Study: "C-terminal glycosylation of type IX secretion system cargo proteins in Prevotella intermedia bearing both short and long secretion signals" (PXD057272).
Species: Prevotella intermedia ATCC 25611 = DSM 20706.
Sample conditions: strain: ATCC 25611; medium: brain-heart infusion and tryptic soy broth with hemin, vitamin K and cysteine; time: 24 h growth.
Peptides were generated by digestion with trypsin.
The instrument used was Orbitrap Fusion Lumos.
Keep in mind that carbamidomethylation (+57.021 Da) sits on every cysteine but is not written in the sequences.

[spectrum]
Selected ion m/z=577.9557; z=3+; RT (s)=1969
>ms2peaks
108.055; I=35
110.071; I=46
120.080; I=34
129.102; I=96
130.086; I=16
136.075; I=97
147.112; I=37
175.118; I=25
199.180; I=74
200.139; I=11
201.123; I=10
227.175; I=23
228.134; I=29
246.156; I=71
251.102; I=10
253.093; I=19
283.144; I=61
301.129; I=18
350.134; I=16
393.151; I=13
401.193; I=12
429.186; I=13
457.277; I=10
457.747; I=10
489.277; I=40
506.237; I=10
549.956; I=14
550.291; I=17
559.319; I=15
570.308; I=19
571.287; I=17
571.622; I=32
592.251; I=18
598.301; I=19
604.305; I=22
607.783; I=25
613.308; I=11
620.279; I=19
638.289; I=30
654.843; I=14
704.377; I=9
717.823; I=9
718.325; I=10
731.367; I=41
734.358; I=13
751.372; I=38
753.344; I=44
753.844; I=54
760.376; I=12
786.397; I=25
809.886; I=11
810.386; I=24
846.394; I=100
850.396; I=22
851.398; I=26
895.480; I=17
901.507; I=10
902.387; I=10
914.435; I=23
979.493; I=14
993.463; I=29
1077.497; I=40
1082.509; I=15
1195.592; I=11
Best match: LLAGYHYYFDKDAR, high, 99%
Formula: C82H114N20O22 | Residues whose order the peaks leave open: G4-Y5, K11-D12
Ion assignments: 136.075 imm Y, 199.180 a_2, 246.156 y_2, 753.844 y_12++ isotope, 110.071 imm H, 753.344 y_12++, 1077.497 y_8, 489.277 y_4, 751.372 y_6, 120.080 imm F, 175.118 y_1, 607.783 y_9++, 914.435 y_7, 227.175 b_2, 604.305 y_5, 429.186 internal AGYH, 809.886 y_13++, 718.325 y_11++ isotope, 717.823 y_11++
Probably mixed in: YFDGDELAAR [z=2] - 559.319 y_5, 731.367 y_7, 846.394 y_8, 993.463 y_9